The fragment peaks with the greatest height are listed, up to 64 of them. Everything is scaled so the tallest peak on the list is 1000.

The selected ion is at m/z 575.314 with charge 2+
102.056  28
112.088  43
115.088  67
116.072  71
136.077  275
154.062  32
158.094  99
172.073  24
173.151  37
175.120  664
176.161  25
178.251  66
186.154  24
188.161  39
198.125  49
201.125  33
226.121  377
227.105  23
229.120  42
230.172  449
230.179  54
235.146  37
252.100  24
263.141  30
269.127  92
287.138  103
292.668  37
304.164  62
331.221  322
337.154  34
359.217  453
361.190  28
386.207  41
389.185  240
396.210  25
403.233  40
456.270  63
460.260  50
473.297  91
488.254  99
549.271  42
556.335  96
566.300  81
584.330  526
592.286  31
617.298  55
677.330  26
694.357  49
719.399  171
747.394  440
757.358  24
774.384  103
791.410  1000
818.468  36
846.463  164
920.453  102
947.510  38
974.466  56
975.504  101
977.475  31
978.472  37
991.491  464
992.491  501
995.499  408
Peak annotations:
175.120: y1+
304.164: y2+
403.233: y3+
566.300: y4+
694.357: y5+
791.410: y6+
396.210: y6++
359.217: b1+
456.270: b2+
584.330: b3+
747.394: b4+
846.463: b5+
975.504: b6+
158.094: y1-NH3+
287.138: y2-NH3+
386.207: y3-NH3+
549.271: y4-NH3+
677.330: y5-NH3+
774.384: y6-NH3+
331.221: a1+
556.335: a3+
719.399: a4+
818.468: a5+
947.510: a6+
198.125: internal PQ-CO
201.125: internal VE-CO
226.121: internal PQ
229.120: internal VE
235.146: internal YV-CO
263.141: internal YV
389.185: internal PQY
488.254: internal PQYV
617.298: internal PQYVE
102.056: imm(E)
112.088: imm(R-NH3)
136.077: imm(Y)
230.172: whole tag
Candidate: (+229.16)-EPQYVER (0.99)
PTMs: a TMT 6/10/11-plex tag on the N-terminus; Calculated monoisotopic mass: 1148.6029 Da; Matched intensity: 72%; Bonds covered: 6 of 6; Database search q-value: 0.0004; Protein: Aconitate hydratase domain protein (Dhaf_1133, B8FZW9); Protein positions: 599-605; Residues the ladder does not order: none

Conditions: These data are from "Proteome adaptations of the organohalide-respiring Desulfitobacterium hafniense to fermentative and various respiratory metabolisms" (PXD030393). In terms of species, the sample is from Desulfitobacterium hafniense DCB-2. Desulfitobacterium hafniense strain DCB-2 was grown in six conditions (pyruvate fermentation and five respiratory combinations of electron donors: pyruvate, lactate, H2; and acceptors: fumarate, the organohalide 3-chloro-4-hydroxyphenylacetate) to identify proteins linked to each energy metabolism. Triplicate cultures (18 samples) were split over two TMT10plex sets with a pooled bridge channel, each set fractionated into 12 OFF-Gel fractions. Sample conditions: strain: DCB-2; material: cells; extract: OFF-Gel peptide fraction; fraction: 02. enzyme=trypsin. Note that the data were acquired on Orbitrap Fusion Lumos with HCD fragmentation.